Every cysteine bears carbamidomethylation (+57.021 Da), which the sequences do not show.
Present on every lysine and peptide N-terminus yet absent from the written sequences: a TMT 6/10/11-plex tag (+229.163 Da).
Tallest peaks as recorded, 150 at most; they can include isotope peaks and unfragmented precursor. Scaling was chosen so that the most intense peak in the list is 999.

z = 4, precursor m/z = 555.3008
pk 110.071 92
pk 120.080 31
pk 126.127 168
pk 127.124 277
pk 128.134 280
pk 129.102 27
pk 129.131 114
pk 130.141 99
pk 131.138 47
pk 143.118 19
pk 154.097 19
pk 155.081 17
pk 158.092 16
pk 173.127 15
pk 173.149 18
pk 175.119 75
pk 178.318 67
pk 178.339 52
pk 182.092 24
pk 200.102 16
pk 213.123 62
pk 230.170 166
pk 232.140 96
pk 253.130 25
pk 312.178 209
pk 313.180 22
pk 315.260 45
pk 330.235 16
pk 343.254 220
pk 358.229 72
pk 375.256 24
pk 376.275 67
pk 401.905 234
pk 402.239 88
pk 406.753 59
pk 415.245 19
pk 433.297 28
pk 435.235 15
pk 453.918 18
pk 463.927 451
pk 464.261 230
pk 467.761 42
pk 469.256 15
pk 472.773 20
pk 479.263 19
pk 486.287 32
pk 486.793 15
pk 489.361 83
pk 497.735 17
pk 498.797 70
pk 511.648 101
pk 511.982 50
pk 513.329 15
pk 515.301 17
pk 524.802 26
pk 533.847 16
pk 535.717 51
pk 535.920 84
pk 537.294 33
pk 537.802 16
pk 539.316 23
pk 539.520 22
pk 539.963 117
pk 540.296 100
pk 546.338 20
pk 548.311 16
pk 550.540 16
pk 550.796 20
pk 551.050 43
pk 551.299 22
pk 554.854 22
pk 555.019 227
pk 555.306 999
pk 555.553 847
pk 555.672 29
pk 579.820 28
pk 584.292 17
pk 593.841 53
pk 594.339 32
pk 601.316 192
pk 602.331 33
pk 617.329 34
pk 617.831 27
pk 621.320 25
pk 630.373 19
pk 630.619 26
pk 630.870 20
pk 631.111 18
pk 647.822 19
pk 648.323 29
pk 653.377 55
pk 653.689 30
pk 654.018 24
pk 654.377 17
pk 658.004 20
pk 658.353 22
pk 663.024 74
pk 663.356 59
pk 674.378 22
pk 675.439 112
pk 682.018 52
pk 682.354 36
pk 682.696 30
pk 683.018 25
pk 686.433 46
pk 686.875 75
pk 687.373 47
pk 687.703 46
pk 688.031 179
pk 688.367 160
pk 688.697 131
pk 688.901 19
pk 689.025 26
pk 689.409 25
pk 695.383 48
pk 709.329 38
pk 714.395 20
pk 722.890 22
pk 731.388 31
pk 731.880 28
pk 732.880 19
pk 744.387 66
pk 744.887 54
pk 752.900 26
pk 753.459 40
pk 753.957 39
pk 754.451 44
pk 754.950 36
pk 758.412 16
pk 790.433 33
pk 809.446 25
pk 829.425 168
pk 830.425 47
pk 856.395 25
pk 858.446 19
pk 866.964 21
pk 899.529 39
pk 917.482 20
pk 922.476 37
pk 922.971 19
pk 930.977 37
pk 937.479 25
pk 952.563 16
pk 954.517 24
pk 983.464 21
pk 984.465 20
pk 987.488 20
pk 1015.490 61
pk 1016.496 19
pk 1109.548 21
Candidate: QQDLDGELRSEKEGR
Reliability: very high, 99%
Mods: only the fixed ones; Chemical formula: C86[13C]8H158N26[15N]2O33; Theoretical neutral mass: 2217.1755 Da; Error: -0.6 ppm; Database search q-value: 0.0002; Protein match: Cell division cycle 5-like protein (CDC5L, Q99459); Position in protein: 244-258; Organism: Homo sapiens; Precursor neutral mass: 2217.174 Da
Fragment assignments: tag reporter (126.127), tag reporter (127.124), tag reporter (128.134), tag reporter (129.131), tag reporter (130.141), tag reporter (131.138), y1-NH3 (158.092), y1 (175.119), whole tag (230.170), y2 (232.140), y6^3 (312.178), a1 (330.235), b1 (358.229), y8^3 (401.905), y8^3+i (402.239), y5-H2O^2 (415.245), y10^3 (463.927), y10^3+i (464.261), y6^2 (467.761), b2-NH3 (469.256), b2 (486.287), y7-NH3^2 (537.294), y12^3 (539.963), y12^3+i (540.296), prec-H2O^4 (550.796), prec-NH3^4 (551.050), prec-NH3^4+i (551.299), b3-NH3 (584.292), y8-NH3^2 (593.841), y8-NH3^2+i (594.339), b3 (601.316), b13^3 (663.024), b13^3+i (663.356), y10-NH3^2 (686.875), y10-NH3^2+i (687.373), y10^2 (695.383), b4 (714.395), y11-NH3^2 (744.387), y11-NH3^2+i (744.887), y11^2 (752.900), y12^2 (809.446), b5 (829.425), b5+i (830.425), y13-NH3^2 (858.446), y13^2 (866.964), y6-NH3 (917.482), y14-NH3^2 (922.476), y14-NH3^2+i (922.971), y14^2 (930.977), a7 (987.488), b7 (1015.490), b7+i (1016.496)

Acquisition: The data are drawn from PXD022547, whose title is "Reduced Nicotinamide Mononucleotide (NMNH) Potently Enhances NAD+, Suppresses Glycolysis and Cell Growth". Organism(s): Homo sapiens. Experimental condition: material: cultured cells. Digestion: trypsin. Fragmentation: HCD; instrument: Orbitrap Fusion Lumos.